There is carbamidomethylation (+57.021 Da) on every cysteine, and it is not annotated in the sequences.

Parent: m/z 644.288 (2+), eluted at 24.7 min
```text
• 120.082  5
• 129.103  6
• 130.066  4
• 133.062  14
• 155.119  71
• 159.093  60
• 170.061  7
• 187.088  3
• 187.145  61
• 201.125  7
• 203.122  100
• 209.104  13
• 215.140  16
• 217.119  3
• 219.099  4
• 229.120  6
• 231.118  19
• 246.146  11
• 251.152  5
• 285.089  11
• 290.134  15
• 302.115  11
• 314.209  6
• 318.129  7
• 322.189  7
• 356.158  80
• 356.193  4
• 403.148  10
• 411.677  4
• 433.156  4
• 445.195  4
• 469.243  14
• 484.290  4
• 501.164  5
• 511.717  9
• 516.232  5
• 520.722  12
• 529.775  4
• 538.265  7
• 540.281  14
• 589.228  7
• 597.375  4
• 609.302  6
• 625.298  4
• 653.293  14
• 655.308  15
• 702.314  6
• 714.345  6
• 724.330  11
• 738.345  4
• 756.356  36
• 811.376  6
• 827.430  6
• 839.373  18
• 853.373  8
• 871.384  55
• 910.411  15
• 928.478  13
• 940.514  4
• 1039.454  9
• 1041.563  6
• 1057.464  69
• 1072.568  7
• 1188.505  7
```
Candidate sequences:
  VMWDTDAIHAE | almost certain
Backbone bonds with an ion: 9 of 10
Identified fragments: immonium W 159.093 | a2 203.122 | internal-HA 209.104 | y2 219.099 | b2 231.118 | internal-IH 251.152 | internal-MW-CO 290.134 | internal-WD 302.115 | internal-MW 318.129 | internal-AIH 322.189 | y3 356.158 | internal-DTDA 403.148 | internal-MWD 433.156 | y4 469.243 | y5 540.281 | y6 655.308 | y7-H2O 738.345 | y7 756.356 | y8-H2O 853.373 | y8 871.384 | y9-H2O 1039.454 | y9 1057.464 | y10 1188.505

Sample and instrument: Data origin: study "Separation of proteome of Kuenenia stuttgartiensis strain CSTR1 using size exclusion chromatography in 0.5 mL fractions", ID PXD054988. The origin of the sample is Candidatus Kuenenia stuttgartensis. Sample conditions: run type: fraction series; strain: CSTR1; material: cell extract; extract: size exclusion fraction F3 (0.5 mL); fraction: F3. The enzyme used for digestion was trypsin. Spectra were acquired by HCD fragmentation; the instrument was Orbitrap Fusion.